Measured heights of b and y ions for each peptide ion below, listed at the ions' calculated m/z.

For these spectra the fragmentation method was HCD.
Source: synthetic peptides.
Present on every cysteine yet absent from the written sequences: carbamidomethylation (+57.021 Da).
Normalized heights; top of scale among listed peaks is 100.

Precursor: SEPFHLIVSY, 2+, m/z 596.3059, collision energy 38
182.081 100 y1
217.082 25 b2
269.113 74 y2
314.135 2 b3
356.177 1 b6²⁺
368.182 2 y3
461.203 2 b4
481.266 1 y4
594.350 4 y5
598.262 27 b5
711.346 44 b6
731.409 2 y6
824.430 20 b7
923.499 4 b8
975.530 2 y8
1010.531 2 b9

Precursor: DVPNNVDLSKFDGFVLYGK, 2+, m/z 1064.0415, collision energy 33
147.113 18 y1
204.134 34 y2
215.103 4 b2
367.198 46 y3
480.282 30 y4
540.241 29 b5
579.350 5 y5
783.440 21 y7
851.446 4 y15²⁺
898.467 6 y8
908.467 4 y16²⁺
956.994 100 y17²⁺
1045.535 17 y9
1173.630 7 y10
1260.662 15 y11
1373.746 6 y12
1488.773 23 y13

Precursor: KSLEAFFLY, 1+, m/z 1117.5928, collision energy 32
458.261 23 b4
529.298 51 b5
676.366 86 b6
823.435 100 b7
936.519 66 b8